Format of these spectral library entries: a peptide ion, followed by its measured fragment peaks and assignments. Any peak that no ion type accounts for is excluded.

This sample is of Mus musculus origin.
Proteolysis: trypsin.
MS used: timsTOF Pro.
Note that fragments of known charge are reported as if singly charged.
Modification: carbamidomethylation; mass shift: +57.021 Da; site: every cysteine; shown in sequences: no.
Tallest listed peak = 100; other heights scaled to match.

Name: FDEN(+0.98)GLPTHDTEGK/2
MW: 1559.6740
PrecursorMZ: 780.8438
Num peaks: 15
392.142 9 b3
549.251 10 y5
564.190 18 b5
649.278 16 a6
649.800 14 y12++
668.297 12 y6-H2O
677.278 12 b6
686.307 35 y6
707.788 9 b13++
787.358 6 y7
866.404 28 y8-H2O
884.411 100 y8
997.499 11 y9
1054.512 13 y10
1280.588 31 y12-H2O
Probability: 0.99